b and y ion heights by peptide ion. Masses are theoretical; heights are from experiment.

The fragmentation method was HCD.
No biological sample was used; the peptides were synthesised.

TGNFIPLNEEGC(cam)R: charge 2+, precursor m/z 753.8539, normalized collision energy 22
273.119,50 "b3"
420.188,200 "b4"
487.722,30 "y8^2"
533.272,360 "b5"
544.264,20 "y9^2"
650.256,10 "y5"
764.299,20 "y6"
877.383,10 "y7"
974.436,999 "y8"
1087.520,70 "y9"
1234.589,20 "y10"

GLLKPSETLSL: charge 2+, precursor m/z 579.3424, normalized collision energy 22
132.102,330 "y1"
171.113,80 "b2"
219.134,999 "y2"
284.197,90 "b3"
332.218,70 "y3"
412.292,70 "b4"
413.737,100 "b8^2"
433.266,30 "y4"
470.279,190 "b9^2"
494.290,80 "y9^2"
513.795,509 "b10^2"
725.419,130 "b7"
746.393,130 "y7"
826.467,430 "b8"
874.488,160 "y8"
939.551,969 "b9"
987.572,70 "y9"
1026.583,140 "b10"

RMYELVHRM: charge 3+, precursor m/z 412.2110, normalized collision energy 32
222.113,190 "y3^2"
271.647,50 "y4^2"
288.149,170 "b2"
306.159,130 "y2"
443.218,819 "y3"
451.212,430 "b3"
542.287,490 "y4"
543.287,130 "b8^2"
580.255,999 "b4"
655.371,150 "y5"
693.339,270 "b5"
784.413,30 "y6"
792.407,30 "b6"